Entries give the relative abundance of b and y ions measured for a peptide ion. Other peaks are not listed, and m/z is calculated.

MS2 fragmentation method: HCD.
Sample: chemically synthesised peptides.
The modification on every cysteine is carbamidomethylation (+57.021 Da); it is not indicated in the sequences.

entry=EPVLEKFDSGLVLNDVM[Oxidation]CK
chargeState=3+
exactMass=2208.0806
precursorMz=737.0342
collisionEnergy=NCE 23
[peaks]
147.11 36 = y1, 227.10 15 = b2,
307.14 89 = y2, 326.17 15 = b3,
391.66 48 = y6^2, 439.26 13 = b4,
448.20 339 = y7^2, 454.18 149 = y3,
497.74 198 = y8^2, 551.77 13 = b10^2,
553.25 143 = y4, 554.28 28 = y9^2,
568.30 19 = b5, 582.79 8 = y10^2,
608.32 103 = b11^2, 657.85 182 = b12^2,
668.27 250 = y5, 683.82 5 = y12^2,
696.39 15 = b6, 714.39 75 = b13^2,
771.41 10 = b14^2, 782.32 1000 = y6,
821.40 43 = y14^2, 828.93 21 = b15^2,
885.92 65 = y15^2, 895.40 895 = y7,
942.47 80 = y16^2, 951.98 10 = b17^2,
958.49 17 = b8, 992.00 48 = y17^2,
994.47 277 = y8, 1045.52 8 = b9,
1107.55 10 = y9, 1164.58 14 = y10,
1215.63 84 = b11, 1314.69 58 = b12,
1427.78 8 = b13
$$$$

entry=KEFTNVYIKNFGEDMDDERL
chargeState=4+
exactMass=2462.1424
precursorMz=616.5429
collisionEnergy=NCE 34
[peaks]
132.10 284 = y1, 258.14 78 = b2,
288.20 128 = y2, 324.15 18 = y5^2,
389.67 36 = y6^2, 405.21 69 = b3,
413.22 14 = b10^3, 417.25 721 = y3,
506.26 49 = b4, 532.27 488 = y4,
619.33 58 = b10^2, 620.30 248 = b5,
647.30 1000 = y5, 692.87 21 = b11^2,
719.37 363 = b6, 721.38 56 = b12^2,
734.82 79 = y12^2, 778.34 237 = y6,
785.90 37 = b13^2, 791.36 42 = y13^2,
843.41 205 = b14^2, 872.90 29 = y14^2,
882.44 104 = b7, 893.37 146 = y7,
995.52 71 = b8, 1022.41 27 = y8,
1079.43 33 = y9, 1226.50 24 = y10
$$$$

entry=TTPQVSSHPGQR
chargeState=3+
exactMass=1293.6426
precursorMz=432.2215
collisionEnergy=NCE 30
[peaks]
203.10 315 = b2, 229.13 441 = y4^2,
297.66 59 = y5^2, 303.18 13 = y2,
341.17 44 = y6^2, 360.20 91 = y3,
384.69 153 = y7^2, 434.23 341 = y8^2,
457.25 1000 = y4, 498.25 155 = y9^2,
546.78 736 = y10^2, 594.31 99 = y5,
681.34 169 = y6, 768.37 336 = y7,
867.44 401 = y8, 995.50 70 = y9
$$$$

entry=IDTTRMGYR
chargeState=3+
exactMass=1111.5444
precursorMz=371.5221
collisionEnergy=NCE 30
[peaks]
175.12 191 = y1, 229.12 39 = b2,
338.18 79 = y2, 341.68 11 = y5^2,
392.20 59 = y6^2, 395.20 77 = y3,
442.72 674 = y7^2, 469.72 22 = b8^2,
500.24 1000 = y8^2, 526.24 100 = y4,
682.35 25 = y5
$$$$

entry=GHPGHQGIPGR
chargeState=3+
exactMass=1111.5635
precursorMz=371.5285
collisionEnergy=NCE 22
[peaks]
165.10 26 = y3^2, 175.12 21 = y1,
195.09 471 = b2, 243.61 28 = b5^2,
292.14 50 = b3, 329.19 248 = y3,
336.15 107 = b7^2, 382.71 118 = y7^2,
392.70 40 = b8^2, 411.22 57 = y8^2,
459.75 1000 = y9^2, 486.22 41 = b5,
499.30 147 = y5, 627.36 48 = y6
$$$$

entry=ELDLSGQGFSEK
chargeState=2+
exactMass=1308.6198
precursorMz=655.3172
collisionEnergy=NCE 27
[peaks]
147.11 52 = y1, 243.13 135 = b2,
276.16 30 = y2, 348.17 3 = y6^2,
358.16 243 = b3, 363.19 169 = y3,
420.20 13 = y8^2, 471.24 34 = b4,
476.74 39 = y9^2, 510.26 43 = y4,
534.25 14 = y10^2, 558.28 32 = b5,
567.28 231 = y5, 590.80 15 = y11^2,
615.30 6 = b6, 695.34 64 = y6,
743.36 9 = b7, 752.36 631 = y7,
800.38 7 = b8, 839.39 1000 = y8,
947.45 8 = b9, 952.47 228 = y9,
1067.50 466 = y10, 1163.52 3 = b11,
1180.58 8 = y11
$$$$

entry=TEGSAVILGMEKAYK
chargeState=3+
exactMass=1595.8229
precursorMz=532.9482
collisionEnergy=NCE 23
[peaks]
147.11 38 = y1, 231.10 292 = b2,
288.12 14 = b3, 470.25 49 = y8^2,
509.31 13 = y4, 526.79 41 = y9^2,
545.26 10 = b6, 576.33 40 = y10^2,
611.85 40 = y11^2, 655.36 57 = y12^2,
658.34 19 = b7, 683.87 1000 = y13^2,
748.39 127 = y14^2, 826.41 126 = y7,
939.50 57 = y8, 1052.58 16 = y9
$$$$

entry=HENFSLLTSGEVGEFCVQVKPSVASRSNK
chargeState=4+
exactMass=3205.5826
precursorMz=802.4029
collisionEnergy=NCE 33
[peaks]
147.11 299 = y1, 261.16 129 = y2,
267.11 179 = b2, 421.21 85 = b7^2,
471.74 160 = b8^2, 473.26 95 = y9^2,
528.22 118 = b4, 615.25 208 = b5,
662.36 127 = y6, 728.34 583 = b6,
780.42 148 = y14^2, 824.39 86 = b15^2,
841.42 419 = b7, 853.95 182 = y15^2,
942.47 187 = b8, 945.51 1000 = y9,
946.99 425 = y17^2, 996.52 283 = y18^2,
1073.61 359 = y10, 1172.67 180 = y11,
1215.56 130 = b11, 1300.73 156 = y12
$$$$

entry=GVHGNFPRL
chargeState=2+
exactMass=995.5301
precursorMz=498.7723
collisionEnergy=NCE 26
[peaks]
132.10 3 = y1, 157.10 12 = b2,
288.20 5 = y2, 294.16 150 = b3,
351.18 28 = b4, 355.17 8 = b7^2,
385.26 42 = y3, 420.73 1000 = y7^2,
433.23 20 = b8^2, 465.22 16 = b5,
470.26 33 = y8^2, 532.32 35 = y4,
612.29 29 = b6, 646.37 65 = y5,
703.39 403 = y6, 709.34 3 = b7,
840.45 70 = y7
$$$$

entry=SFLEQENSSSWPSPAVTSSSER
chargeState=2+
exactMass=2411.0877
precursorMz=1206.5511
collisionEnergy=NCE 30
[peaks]
175.12 52 = y1, 235.11 98 = b2,
348.19 39 = b3, 478.23 55 = y4,
565.26 139 = y5, 666.31 312 = y6,
734.34 48 = b6, 765.37 125 = y7,
836.41 32 = y8, 933.46 309 = y9,
935.41 35 = b8, 1020.50 46 = y10,
1117.55 1000 = y11, 1303.63 118 = y12,
1390.66 115 = y13, 1477.69 53 = y14
$$$$

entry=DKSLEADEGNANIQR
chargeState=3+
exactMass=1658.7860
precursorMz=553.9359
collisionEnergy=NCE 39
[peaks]
175.12 1000 = y1, 244.13 259 = b2,
287.15 56 = b5^2, 303.18 423 = y2,
331.16 184 = b3, 416.26 518 = y3,
444.25 74 = b4, 530.30 708 = y4,
573.29 191 = b5, 601.34 506 = y5,
644.33 112 = b6, 715.38 192 = y6,
759.35 170 = b7, 772.41 377 = y7
$$$$

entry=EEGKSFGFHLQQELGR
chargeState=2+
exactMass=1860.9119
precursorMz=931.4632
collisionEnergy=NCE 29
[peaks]
175.12 189 = y1, 232.14 232 = y2,
345.22 242 = y3, 444.21 101 = b4,
474.27 111 = y4, 531.24 178 = b5,
602.33 293 = y5, 678.31 115 = b6,
709.86 478 = y12^2, 730.38 479 = y6,
773.91 256 = y13^2, 802.42 1000 = y14^2,
843.47 734 = y7, 866.94 300 = y15^2,
882.40 189 = b8, 980.53 917 = y8,
1019.46 183 = b9, 1127.60 416 = y9,
1184.62 911 = y10, 1331.69 631 = y11,
1418.72 900 = y12, 1517.70 135 = b13,
1630.79 86 = b14
$$$$

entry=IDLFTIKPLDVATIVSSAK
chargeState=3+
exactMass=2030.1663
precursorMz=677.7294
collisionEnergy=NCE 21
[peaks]
147.11 14 = y1, 218.15 17 = y2,
229.12 408 = b2, 302.69 21 = y6^2,
305.18 87 = y3, 342.20 406 = b3,
353.21 128 = y7^2, 388.73 102 = y8^2,
392.21 151 = y4, 438.26 51 = y9^2,
464.78 21 = b8^2, 489.27 150 = b4,
491.28 501 = y5, 578.83 198 = b10^2,
590.32 81 = b5, 600.85 142 = y12^2,
604.37 354 = y6, 628.37 238 = b11^2,
663.89 206 = b12^2, 664.89 254 = y13^2,
703.40 161 = b6, 705.41 1000 = y7,
714.41 152 = b13^2, 721.43 243 = y14^2,
770.95 47 = b14^2, 771.96 967 = y15^2,
776.45 447 = y8, 820.49 52 = b15^2,
831.50 50 = b7, 845.49 822 = y16^2,
864.00 52 = b16^2, 875.52 59 = y9,
902.03 725 = y17^2, 959.55 329 = y18^2,
990.55 45 = y10, 1156.66 198 = b10,
1200.68 45 = y12, 1255.73 102 = b11,
1326.77 50 = b12, 1427.81 19 = b13
$$$$

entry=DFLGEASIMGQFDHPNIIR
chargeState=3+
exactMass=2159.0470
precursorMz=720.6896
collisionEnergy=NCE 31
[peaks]
175.12 209 = y1, 263.10 1000 = b2,
288.20 76 = y2, 375.22 45 = y6^2,
376.19 156 = b3, 401.29 20 = y3,
433.21 60 = b4, 506.27 43 = y8^2,
515.33 23 = y4, 570.30 44 = y9^2,
598.81 368 = y10^2, 612.38 734 = y5,
633.29 28 = b6, 664.33 583 = y11^2,
720.87 353 = y12^2, 749.44 578 = y6,
764.39 414 = y13^2, 799.91 394 = y14^2,
864.47 220 = y7, 892.94 604 = y16^2,
949.48 174 = y17^2, 1011.54 264 = y8,
1139.60 100 = y9, 1196.62 415 = y10,
1327.66 300 = y11, 1440.74 46 = y12
$$$$